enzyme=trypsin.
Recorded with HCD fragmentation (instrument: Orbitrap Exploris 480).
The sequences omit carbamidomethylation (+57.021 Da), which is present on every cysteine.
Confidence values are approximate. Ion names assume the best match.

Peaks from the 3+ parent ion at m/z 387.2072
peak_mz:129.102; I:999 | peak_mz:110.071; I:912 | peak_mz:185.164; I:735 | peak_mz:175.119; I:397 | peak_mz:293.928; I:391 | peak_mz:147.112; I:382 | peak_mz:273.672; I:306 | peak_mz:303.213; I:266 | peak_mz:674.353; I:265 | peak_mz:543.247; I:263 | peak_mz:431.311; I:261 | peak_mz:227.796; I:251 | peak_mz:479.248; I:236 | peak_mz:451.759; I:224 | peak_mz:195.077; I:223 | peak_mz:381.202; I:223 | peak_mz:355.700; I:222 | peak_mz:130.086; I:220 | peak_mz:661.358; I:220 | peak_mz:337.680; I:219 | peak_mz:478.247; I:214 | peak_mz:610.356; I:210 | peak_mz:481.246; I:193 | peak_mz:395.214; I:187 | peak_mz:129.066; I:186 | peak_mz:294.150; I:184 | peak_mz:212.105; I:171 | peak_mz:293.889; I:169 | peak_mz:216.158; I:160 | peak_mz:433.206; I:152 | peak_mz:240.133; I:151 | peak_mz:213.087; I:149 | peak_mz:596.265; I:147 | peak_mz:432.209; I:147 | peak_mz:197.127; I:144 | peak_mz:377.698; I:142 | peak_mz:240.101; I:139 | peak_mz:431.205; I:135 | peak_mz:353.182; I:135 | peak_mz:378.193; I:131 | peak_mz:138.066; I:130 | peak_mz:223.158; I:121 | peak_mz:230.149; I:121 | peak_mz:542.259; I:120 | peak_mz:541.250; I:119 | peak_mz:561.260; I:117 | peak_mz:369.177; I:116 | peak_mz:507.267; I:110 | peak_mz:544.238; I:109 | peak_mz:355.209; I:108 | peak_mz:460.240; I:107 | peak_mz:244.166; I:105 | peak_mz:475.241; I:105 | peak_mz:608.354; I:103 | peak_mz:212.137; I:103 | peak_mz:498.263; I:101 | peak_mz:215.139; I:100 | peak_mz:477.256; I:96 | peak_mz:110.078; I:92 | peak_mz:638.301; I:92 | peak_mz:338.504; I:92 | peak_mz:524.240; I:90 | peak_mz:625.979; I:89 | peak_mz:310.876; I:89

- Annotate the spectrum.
  129.102 is y1-H2O; 130.086 is y1-NH3; 147.112 is y1; 216.158 is y3(2+); 240.101 is b2-H2O; 273.672 is y4(2+); 303.213 is y2; 353.182 is b3-H2O; 381.202 is prec-H2O(3+); 395.214 is y6(2+); 431.311 is y3; 451.759 is y7(2+); 481.246 is b4-H2O; 507.267 is y8-H2O(2+); 596.265 is b5-H2O; 661.358 is y5

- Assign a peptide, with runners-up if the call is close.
  QELQDDKRK
Match probability: 99%

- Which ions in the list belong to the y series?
  y1, y2, y3, y4, y5, y6 and y7.

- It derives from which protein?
  Nucleoprotein TPR (Tpr, F6ZDS4), residues 1090 to 1098.

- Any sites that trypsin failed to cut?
  2 altogether: after K7 and R8.

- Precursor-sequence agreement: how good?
  Theoretical m/z = 387.2070, thus error = +0.4 ppm.